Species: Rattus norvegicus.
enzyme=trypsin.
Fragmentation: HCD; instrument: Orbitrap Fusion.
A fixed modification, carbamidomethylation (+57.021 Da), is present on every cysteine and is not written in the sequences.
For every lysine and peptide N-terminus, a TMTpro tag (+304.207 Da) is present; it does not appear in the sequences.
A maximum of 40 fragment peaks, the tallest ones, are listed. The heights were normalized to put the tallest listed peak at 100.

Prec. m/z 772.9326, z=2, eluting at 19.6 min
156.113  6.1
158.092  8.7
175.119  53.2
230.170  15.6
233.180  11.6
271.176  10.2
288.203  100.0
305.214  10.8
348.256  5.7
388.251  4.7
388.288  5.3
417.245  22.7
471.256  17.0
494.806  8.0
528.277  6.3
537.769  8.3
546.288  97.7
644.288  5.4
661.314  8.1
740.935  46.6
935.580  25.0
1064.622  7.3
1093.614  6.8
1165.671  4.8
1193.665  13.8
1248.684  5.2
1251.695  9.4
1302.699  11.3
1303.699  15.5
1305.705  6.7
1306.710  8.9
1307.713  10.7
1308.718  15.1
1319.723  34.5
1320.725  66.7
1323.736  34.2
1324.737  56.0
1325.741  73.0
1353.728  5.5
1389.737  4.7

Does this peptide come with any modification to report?
Yes, specifically oxidation on M1.

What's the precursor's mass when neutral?
Result 1543.851 Da; calc: (m/z − 1.00728) × 2.

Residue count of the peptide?
The peptide is 7 residues long.

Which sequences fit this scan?
1. M(ox)KDEELR (confidence 99%)

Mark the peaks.
158.092 [y1-NH3], 175.119 [y1], 271.176 [y2-NH3], 288.203 [y2], 305.214 [intact tag], 417.245 [y3], 528.277 [y4-H2O], 546.288 [y4], 644.288 [y5-NH3], 661.314 [y5], 740.935 [prec-CH4SO 2+], 935.580 [b3-CH4SO], 1064.622 [b4-CH4SO], 1093.614 [y6], 1193.665 [b5-CH4SO], 1353.728 [b6-NH3]

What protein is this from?
Septin-5 (Septin5, Q9JJM9), residues 347 to 353 (not unique: other genes encoding it, 1).

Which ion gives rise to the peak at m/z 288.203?
Peak at m/z 288.203, assigned y2: the last 2 residues (LR), charge 1+.

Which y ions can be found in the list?
y1, y2, y3, y4, y5 and y6.